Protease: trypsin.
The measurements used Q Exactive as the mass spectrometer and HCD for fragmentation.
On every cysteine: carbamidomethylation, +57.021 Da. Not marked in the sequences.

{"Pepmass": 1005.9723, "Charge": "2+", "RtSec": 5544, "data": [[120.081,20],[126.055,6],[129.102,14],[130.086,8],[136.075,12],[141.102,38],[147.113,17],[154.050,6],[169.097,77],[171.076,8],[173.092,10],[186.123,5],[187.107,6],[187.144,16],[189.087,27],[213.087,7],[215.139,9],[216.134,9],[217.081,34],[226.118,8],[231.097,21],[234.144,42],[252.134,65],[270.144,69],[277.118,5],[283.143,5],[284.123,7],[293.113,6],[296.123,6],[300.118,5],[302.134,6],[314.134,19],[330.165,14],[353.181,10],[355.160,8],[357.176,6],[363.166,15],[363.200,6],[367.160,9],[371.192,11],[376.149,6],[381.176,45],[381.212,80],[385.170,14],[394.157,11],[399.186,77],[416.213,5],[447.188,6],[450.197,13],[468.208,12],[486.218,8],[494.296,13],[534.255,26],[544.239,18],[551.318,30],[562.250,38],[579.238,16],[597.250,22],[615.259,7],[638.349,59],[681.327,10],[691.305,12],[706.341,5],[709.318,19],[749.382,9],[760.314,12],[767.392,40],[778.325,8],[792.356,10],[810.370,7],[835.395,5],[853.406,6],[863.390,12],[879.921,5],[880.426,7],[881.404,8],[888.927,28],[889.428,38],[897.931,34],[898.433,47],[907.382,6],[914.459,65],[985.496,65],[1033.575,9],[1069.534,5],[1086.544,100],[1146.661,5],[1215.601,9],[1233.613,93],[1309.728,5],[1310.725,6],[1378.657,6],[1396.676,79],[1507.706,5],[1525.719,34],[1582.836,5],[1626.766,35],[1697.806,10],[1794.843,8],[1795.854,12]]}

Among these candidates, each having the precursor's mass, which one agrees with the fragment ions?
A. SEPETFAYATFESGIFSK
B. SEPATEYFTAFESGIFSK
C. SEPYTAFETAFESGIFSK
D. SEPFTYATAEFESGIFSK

The answer is B. b and y ions matched in the spectrum: 15 for A, 23 for B, 16 for C and 15 for D.

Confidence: very high
Ion assignments: 120.081 is F immonium, 129.102 is y1-H2O, 130.086 is y1-NH3, 136.075 is Y immonium, 141.102 is int PA-CO, 147.113 is y1, 169.097 is int PA, 173.092 is int AT, 189.087 is a2, 213.087 is int TE-H2O, 216.134 is y2-H2O, 217.081 is b2, 231.097 is int TE, 234.144 is y2, 252.134 is int PAT-H2O, 270.144 is int PAT, 277.118 is int FE, 284.123 is int ATE-H2O, 293.113 is int EY, 296.123 is b3-H2O, 302.134 is int ATE, 314.134 is b3, 357.176 is a4, 363.200 is y3-H2O, 367.160 is b4-H2O, 376.149 is int TEY-H2O, 381.212 is y3, 385.170 is b4, 394.157 is int TEY, 399.186 is int EPAT, 468.208 is b5-H2O, 486.218 is b5, 494.296 is y4, 551.318 is y5, 562.250 is int PATEY, 597.250 is b6-H2O, 615.259 is b6, 638.349 is y6, 709.318 is int PATEYF, 749.382 is y7-H2O, 760.314 is b7-H2O, 767.392 is y7, 778.325 is b7, 888.927 is y16-H2O++, 889.428 is y16-H2O++ iso1, 897.931 is y16++, 898.433 is y16++ iso1, 907.382 is b8-H2O, 914.459 is y8, 985.496 is y9, 1086.544 is y10, 1215.601 is y11-H2O, 1233.613 is y11, 1378.657 is y12-H2O, 1396.676 is y12, 1507.706 is y13-H2O, 1525.719 is y13, 1626.766 is y14, 1697.806 is y15, 1794.843 is y16, 1795.854 is y16 iso1